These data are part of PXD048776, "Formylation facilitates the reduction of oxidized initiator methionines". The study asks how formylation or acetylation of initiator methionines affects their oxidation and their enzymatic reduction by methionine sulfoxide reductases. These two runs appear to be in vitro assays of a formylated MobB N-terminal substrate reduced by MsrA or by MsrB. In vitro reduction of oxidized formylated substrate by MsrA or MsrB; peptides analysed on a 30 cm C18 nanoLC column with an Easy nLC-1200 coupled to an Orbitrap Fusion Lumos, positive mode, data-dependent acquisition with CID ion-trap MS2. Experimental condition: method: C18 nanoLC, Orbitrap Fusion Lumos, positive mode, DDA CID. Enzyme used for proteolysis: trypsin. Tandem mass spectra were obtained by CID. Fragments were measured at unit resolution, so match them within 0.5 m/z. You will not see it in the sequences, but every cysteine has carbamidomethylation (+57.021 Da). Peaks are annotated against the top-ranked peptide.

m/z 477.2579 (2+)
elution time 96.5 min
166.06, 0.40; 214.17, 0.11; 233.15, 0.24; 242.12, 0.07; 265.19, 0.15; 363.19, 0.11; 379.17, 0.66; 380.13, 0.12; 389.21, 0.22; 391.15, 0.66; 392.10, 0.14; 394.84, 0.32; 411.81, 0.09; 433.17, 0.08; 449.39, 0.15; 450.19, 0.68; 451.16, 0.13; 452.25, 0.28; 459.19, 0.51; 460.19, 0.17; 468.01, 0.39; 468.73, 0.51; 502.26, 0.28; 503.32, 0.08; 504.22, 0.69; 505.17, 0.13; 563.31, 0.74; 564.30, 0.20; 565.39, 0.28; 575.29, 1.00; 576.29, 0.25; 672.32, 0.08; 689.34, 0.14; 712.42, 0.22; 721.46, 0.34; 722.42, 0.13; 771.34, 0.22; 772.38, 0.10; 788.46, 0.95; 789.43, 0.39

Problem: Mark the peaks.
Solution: 166.06: y1 +F | 265.19: y2 +V | 379.17: y3 +N | 450.19: y4 +A | 563.31: y5 +L | 391.15: b4 | 504.22: b5 +L | 575.29: b6 +A | 689.34: b7 +N | 788.46: b8 +V | 433.17: y4-NH3 | 672.32: b7-NH3 | 771.34: b8-NH3 | 363.19: a4 | 468.01: precursor-H2O^2 | 380.13: y3 13C | 392.10: b4 13C | 451.16: y4 13C | 505.17: b5 13C | 564.30: y5 13C | 576.29: b6 13C | 772.38: b8-NH3 13C | 789.43: b8 13C

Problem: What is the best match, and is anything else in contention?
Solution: AYGVLANVF 0.99

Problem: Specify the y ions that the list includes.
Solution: y1, y2, y3, y4 and y5.

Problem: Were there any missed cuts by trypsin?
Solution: Missed sites: 0.

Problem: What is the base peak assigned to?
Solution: m/z 575.29 is assigned as b6, that is, the first 6 residues (AYGVLA), charge 1+.

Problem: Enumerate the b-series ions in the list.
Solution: b4, b5, b6, b7 and b8.